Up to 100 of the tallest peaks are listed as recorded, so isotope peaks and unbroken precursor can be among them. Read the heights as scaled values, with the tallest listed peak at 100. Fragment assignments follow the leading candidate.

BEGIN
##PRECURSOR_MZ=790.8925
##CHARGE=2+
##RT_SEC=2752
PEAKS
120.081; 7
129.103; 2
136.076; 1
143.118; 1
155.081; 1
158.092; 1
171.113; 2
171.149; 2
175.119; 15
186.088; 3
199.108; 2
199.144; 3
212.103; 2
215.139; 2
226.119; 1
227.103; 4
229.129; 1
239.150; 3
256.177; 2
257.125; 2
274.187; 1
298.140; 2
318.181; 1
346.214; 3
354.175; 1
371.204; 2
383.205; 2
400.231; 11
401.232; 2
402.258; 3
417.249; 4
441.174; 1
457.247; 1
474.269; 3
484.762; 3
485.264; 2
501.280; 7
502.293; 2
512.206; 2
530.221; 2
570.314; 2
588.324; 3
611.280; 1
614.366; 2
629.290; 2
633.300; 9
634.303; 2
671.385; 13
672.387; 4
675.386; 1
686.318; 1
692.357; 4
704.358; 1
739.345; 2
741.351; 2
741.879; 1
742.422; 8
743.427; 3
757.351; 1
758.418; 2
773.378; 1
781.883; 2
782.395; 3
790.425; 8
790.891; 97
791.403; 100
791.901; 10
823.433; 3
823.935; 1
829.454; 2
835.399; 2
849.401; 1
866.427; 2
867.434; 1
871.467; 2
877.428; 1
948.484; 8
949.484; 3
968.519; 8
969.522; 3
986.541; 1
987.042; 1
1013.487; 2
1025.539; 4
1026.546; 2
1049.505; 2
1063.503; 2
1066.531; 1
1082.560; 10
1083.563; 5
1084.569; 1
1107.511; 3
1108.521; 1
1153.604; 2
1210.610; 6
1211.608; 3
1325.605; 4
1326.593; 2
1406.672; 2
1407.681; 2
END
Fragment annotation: 175.119 y1, 474.269 y4, 704.358 y6, 835.399 y7, 948.484 y8, 1063.503 y9, 1325.605 y11, 741.351 y12++, 256.177 b2, 371.204 b3, 633.300 b5, 877.428 b7, 1107.511 b9, 1406.672 b12, 158.092 y1-NH3, 457.247 y4-NH3, 239.150 b2-NH3, 354.175 b3-NH3, 781.883 precursor-H2O++, 790.891 precursor++, 120.081 F immonium, 634.303 b5 isotope, 949.484 y8 isotope, 1108.521 b9 isotope, 1407.681 b12 isotope
Hits:
1) VRDFDLMTEVAER (firm)
Modifications: none
Theoretical neutral mass: 1579.7664 Da
Mass error: +2.5 ppm
Intensity explained: 36%
Bond coverage: 9 of 12
Protein: Two-component regulator (FRAAL6413, Q0RBZ4)
Protein positions: 157-169
Protein's organism: Frankia alni
Probable co-eluting peptide: GGAASDAVGAAAGGFGAGGPEAGLTPQR (3+), giving 186.088 b3, 257.125 b4, 400.231 y3, 501.280 y4, 530.221 b7, 614.366 y5, 629.290 b8, 671.385 y6, 742.422 y7, 757.351 b10, 871.467 y8, 968.519 y9, 1025.539 y10, 1082.560 y11, 1153.604 y12

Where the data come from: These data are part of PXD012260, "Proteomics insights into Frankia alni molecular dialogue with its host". Organism: Frankia alni ACN14a. Sample details: strain: ACN14a. Peptides were generated by digestion with trypsin. Instrument | Q Exactive.